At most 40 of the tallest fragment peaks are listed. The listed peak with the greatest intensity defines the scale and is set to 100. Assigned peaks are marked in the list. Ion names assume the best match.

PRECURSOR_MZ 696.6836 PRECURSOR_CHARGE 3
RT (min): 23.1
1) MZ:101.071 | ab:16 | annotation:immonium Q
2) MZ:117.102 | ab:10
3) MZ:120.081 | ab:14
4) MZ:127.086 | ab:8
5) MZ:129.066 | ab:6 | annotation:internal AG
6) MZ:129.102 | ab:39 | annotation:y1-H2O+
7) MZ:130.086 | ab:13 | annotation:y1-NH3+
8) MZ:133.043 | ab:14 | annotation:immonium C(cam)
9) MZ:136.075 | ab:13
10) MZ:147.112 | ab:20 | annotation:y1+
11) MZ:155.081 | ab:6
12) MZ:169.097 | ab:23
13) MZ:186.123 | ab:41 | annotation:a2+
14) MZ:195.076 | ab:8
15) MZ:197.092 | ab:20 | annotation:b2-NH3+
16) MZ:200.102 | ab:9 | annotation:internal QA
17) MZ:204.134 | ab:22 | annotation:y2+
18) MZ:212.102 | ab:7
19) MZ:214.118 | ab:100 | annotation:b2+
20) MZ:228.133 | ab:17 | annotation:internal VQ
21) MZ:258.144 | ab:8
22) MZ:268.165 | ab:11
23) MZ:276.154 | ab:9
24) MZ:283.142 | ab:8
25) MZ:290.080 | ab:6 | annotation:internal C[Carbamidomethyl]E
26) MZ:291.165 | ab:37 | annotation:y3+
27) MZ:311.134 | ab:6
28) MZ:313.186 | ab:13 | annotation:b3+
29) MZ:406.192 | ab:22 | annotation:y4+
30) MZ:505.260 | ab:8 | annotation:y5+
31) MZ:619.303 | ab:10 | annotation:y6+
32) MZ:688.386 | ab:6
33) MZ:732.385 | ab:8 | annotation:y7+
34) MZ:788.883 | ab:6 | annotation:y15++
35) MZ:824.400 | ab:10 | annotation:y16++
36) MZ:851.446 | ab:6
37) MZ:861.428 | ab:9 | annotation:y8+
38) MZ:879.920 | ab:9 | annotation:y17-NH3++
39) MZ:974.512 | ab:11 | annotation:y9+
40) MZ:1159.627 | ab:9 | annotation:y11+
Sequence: VNVQAGAC[Carbamidomethyl]EGKLELNVDSGK
Confidence in the match: 99%
Formula: C86H146N26O32S
Theoretical neutral mass: 2087.0317 Da
Intensity explained: 77%
Bond coverage: 14 of 19
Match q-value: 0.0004
Organism: Equus caballus
Order not fixed by the main ion series: V1-N2, G6-E9, G10-K11

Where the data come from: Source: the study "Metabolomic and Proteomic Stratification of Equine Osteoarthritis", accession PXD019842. The sample was prepared from Equus caballus. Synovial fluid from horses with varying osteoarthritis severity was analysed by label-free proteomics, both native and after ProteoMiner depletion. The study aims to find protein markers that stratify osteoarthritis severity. Conditions of this sample: material: synovial fluid; extract: ProteoMiner depleted. Protease: trypsin. Instrument of acquisition: Q Exactive.